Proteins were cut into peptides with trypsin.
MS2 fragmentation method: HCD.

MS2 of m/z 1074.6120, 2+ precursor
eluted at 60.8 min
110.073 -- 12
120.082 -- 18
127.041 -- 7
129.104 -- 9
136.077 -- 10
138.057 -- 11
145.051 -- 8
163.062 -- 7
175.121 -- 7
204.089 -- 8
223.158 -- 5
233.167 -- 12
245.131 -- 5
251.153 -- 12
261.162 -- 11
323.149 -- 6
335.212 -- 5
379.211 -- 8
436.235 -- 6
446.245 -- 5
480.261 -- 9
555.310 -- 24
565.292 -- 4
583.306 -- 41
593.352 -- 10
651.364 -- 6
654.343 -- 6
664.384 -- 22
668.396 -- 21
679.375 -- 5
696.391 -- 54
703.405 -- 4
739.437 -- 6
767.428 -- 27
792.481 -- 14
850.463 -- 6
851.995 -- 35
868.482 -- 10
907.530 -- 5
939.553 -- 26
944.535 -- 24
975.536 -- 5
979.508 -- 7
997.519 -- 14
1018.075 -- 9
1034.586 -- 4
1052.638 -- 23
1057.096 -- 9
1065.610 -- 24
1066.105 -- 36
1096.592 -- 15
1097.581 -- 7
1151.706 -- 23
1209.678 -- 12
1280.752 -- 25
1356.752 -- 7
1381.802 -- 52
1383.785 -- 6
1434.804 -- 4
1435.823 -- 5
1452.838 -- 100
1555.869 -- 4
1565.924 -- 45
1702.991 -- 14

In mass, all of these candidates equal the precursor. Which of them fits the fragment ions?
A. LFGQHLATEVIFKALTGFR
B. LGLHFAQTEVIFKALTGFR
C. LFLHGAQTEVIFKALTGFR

(A)

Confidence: 99%
Ions assigned:
ion	m/z
immonium H	110.073
immonium F	120.082
y1	175.121
int. HL-CO	223.158
a2	233.167
int. HL	251.153
b2	261.162
int. GQH	323.149
y3	379.211
int. GQHL	436.235
b4	446.245
y4	480.261
a5	555.310
b5-H2O	565.292
b5	583.306
y5	593.352
y6	664.384
a6	668.396
b6	696.391
a7	739.437
b7	767.428
y7	792.481
b8-H2O	850.463
y15++	851.995
b8	868.482
y8	939.553
y17++	944.535
b9-H2O	979.508
b9	997.519
y18++	1018.075
y9	1052.638
parent-H2O++	1065.610
parent-NH3++	1066.105
b10	1096.592
y10	1151.706
b11	1209.678
y11	1280.752
b12	1356.752
y12	1381.802
y13-NH3	1435.823
y13	1452.838
b14	1555.869
y14	1565.924
y15	1702.991